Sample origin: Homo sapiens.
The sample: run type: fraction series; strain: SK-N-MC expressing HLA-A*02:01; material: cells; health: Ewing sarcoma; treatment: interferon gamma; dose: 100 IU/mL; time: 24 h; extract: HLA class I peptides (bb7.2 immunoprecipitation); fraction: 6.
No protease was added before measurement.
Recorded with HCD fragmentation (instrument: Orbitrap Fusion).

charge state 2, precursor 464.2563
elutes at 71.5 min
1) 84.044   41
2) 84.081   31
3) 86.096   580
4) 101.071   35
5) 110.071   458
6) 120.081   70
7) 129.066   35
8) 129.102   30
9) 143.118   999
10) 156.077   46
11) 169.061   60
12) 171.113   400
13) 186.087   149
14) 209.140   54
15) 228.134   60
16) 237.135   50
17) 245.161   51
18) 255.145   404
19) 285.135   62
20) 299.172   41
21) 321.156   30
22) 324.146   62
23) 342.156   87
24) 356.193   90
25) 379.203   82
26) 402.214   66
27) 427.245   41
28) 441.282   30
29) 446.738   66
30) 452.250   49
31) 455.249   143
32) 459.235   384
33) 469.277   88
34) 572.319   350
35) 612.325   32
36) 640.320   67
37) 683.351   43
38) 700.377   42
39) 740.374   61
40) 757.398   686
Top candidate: GLGQLGFHV
Assignment confidence: 99%
Not ruled out: none close
Modified residues: none; Monoisotopic mass: 926.4974 Da; Share of listed intensity explained: 90%; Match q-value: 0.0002; Precursor neutral mass: 926.498 Da; Stretches of unproven order: G1-L2, H8-V9
Annotated peaks: 255.145: y2, 402.214: y3, 459.235: y4, 572.319: y5, 700.377: y6, 757.398: y7, 379.203: y7 2+, 171.113: b2, 228.134: b3, 356.193: b4, 469.277: b5, 237.135: y2-H2O, 683.351: y6-NH3, 740.374: y7-NH3, 452.250: b5-NH3, 143.118: a2, 441.282: a5, 455.249: p-H2O 2+, 186.087: internal GQ, 285.135: internal FH, 299.172: internal LGQ, 342.156: internal GFH, 84.044: immonium Q-NH3, 86.096: immonium L/I, 101.071: immonium Q, 110.071: immonium H, 120.081: immonium F